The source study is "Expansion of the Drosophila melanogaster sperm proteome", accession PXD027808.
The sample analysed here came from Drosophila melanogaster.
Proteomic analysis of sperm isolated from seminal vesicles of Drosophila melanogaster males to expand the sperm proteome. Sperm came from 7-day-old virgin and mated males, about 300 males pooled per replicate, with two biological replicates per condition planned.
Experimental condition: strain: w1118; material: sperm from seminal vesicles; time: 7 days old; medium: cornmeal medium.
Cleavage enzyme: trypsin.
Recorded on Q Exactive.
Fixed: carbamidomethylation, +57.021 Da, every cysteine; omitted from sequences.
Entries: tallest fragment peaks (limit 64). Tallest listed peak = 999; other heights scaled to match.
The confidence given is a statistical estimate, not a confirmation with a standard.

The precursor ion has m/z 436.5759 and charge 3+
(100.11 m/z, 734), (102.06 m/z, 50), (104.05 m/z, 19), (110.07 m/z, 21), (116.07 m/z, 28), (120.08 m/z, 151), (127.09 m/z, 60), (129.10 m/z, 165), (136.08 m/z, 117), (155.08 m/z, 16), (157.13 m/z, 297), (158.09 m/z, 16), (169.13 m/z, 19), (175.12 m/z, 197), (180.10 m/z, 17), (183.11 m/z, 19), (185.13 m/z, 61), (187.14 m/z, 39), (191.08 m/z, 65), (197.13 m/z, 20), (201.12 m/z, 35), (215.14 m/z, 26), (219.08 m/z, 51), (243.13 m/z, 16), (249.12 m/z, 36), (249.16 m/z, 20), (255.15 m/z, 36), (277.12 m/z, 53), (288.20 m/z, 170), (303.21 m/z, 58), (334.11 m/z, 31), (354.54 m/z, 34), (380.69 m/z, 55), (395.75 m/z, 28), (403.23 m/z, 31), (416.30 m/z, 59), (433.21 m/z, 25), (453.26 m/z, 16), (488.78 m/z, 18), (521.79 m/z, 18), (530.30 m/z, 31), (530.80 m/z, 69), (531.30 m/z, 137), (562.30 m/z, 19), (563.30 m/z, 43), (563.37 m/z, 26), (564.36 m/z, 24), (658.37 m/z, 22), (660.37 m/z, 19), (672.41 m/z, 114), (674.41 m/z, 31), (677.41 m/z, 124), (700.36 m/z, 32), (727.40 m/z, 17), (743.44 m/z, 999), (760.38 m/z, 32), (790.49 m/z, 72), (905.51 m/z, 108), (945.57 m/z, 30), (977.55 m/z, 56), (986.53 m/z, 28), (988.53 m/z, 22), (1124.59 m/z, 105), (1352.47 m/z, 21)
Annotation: {"104.05": "Imm-M", "120.08": "Imm-F", "157.13": "a2", "158.09": "y1-NH3", "175.12": "y1", "185.13": "b2", "303.21": "y2", "334.11": "int M[Oxidation]AD", "395.75": "y6^2", "416.30": "y3", "453.26": "y7^2", "488.78": "y8^2", "530.30": "y9-CH4SO^2", "562.30": "y9^2", "677.41": "y5", "790.49": "y6", "905.51": "y7"}
Possible identities: {"AIM[Oxidation]ADINFIKR": 0.99}
PTMs: oxidation on M3 | Intensity explained: 26% | Backbone bonds with an ion: 8 of 10 | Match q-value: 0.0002 | Protein: Dynein heavy chain at 16F (Dhc16F, Q9VWZ3) | Location: 2765-2775 | Protein's organism: Drosophila melanogaster | Order not shown by the fragments: A1-I2, N7-F8